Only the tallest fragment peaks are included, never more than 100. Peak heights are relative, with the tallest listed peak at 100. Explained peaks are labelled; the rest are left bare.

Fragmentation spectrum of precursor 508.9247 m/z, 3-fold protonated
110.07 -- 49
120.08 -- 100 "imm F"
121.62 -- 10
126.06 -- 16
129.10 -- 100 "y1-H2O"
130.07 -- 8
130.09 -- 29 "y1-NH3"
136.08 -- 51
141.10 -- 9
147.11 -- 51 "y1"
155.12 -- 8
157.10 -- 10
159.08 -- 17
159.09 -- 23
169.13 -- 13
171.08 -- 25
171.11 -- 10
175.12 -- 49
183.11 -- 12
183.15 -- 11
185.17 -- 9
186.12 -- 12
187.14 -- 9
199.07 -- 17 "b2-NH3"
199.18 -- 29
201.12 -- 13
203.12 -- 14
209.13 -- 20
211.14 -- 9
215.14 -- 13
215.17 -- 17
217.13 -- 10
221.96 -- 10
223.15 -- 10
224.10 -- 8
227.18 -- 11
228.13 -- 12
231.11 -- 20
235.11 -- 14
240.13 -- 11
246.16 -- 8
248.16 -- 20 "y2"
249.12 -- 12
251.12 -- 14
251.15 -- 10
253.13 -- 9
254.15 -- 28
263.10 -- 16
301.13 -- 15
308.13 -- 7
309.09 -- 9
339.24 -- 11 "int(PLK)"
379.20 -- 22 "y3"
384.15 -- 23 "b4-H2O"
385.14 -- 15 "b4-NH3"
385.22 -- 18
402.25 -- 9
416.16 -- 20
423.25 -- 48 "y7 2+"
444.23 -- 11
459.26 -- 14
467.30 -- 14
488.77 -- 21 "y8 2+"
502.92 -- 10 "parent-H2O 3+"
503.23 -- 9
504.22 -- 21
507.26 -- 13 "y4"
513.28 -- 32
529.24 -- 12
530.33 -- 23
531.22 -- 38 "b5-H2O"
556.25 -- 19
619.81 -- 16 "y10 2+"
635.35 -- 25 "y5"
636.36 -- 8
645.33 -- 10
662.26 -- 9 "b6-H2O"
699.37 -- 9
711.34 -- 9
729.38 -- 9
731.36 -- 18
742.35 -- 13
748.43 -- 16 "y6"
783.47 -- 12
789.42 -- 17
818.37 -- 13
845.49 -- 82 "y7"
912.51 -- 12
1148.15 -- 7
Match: QSADFMPLKQMTK
Reliability: 0.99
Modified residues: none
Molecular formula: C66H109N17O20S2
Calculated monoisotopic mass: 1523.7476 Da
Intensity explained: 39%
Bond coverage: 9 of 12
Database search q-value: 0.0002
Protein: Atypical kinase COQ8A, mitochondrial (Coq8a, Q5BJQ0)
Organism: Rattus norvegicus
Precursor neutral mass: 1523.752 Da

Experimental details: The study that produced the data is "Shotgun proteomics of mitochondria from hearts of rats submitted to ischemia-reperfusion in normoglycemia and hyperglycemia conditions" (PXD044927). Organism of origin: Rattus norvegicus. Proteins were subjected to digestion with trypsin. Instrument of acquisition: Q Exactive HF.